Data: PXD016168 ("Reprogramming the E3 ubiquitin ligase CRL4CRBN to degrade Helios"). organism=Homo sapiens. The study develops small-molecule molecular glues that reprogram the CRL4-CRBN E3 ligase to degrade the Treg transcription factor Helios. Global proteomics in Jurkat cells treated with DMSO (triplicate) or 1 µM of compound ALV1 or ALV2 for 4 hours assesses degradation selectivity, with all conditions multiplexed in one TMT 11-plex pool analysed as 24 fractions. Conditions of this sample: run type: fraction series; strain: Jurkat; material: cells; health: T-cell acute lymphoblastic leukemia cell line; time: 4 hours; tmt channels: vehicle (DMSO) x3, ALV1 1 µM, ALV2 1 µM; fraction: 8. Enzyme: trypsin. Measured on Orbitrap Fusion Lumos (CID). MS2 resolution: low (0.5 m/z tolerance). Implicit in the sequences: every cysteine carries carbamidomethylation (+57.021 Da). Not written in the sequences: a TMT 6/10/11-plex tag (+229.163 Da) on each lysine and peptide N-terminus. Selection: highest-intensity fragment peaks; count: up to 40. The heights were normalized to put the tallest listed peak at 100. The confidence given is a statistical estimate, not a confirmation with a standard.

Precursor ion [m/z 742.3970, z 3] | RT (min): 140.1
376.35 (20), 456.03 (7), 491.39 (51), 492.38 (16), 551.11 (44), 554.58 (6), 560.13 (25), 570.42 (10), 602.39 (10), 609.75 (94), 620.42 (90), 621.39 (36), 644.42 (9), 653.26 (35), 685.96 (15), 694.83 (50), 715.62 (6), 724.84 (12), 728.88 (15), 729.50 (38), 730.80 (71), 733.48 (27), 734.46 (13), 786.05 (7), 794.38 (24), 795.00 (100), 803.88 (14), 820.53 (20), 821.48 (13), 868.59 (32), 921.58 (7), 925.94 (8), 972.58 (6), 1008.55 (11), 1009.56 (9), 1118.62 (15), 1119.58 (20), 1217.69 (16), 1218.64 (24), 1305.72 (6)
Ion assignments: y_1 376.35, y_2 491.39, y_3 620.42, y_4 733.48, y_5 820.53, y_6 921.58, y_7 1008.55, y_8^2 554.58, b_3 570.42, b_8 1118.62, b_8^2 560.13, b_9 1217.69, b_9^2 609.75, b_10^2 653.26, b_13^2 803.88, b_15^2 925.94, y_3-H2O 602.39, y_4-H2O 715.62, b_8-H2O^2 551.11, b_13-H2O^2 794.38, y_2 iso1 492.38, y_3 iso1 621.39, y_4 iso1 734.46, y_5 iso1 821.48
Proposed sequence: NLLSDCSVVSTSLEDK
Confidence: 0.99
Other possibilities: none in contention
PTMs: only the fixed ones
Formula: C88[13C]8H163N21[15N]2O34S
Theoretical neutral mass: 2224.1663 Da
Precursor error: +1.3 ppm
Intensity explained: 59%
Bond coverage: 9 of 15
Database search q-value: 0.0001
From protein: Kinesin-like protein KIF20A (KIF20A, O95235)
Location: 38-53